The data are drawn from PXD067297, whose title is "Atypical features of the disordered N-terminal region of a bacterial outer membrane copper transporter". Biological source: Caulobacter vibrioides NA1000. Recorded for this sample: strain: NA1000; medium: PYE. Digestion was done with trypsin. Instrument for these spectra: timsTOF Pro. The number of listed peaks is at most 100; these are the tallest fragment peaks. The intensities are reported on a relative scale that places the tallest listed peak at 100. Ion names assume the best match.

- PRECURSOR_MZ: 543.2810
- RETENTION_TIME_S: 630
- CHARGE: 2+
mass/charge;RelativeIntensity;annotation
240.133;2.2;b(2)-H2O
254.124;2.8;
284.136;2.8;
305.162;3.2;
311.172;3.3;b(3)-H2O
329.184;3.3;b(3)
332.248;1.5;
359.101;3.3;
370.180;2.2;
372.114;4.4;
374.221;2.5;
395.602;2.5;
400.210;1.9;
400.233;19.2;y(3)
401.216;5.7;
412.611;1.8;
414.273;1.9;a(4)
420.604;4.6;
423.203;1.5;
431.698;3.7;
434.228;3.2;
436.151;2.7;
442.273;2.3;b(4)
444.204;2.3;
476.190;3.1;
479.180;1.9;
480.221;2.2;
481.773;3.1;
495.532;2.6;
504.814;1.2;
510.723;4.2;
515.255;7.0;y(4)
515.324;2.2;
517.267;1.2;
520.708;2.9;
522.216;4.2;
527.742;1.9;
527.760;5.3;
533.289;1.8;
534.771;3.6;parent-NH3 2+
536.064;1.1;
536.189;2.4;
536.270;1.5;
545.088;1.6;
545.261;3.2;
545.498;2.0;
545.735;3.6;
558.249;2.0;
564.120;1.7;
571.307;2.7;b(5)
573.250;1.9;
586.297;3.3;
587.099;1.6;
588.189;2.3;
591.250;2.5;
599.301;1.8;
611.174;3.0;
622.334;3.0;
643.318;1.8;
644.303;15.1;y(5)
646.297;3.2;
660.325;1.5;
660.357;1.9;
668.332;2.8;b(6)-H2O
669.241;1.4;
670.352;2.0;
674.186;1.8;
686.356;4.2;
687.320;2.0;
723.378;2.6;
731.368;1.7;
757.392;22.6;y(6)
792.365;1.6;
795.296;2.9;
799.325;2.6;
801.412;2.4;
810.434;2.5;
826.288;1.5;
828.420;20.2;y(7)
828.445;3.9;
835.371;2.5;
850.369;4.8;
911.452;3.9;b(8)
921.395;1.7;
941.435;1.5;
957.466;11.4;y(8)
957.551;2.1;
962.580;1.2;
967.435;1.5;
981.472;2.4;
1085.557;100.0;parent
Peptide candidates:
  KEAIEDPQR (uncertain)
  KEALEDPQR (uncertain)
Leucine and isoleucine cannot be told apart here.
Measured neutral mass: 1084.547 Da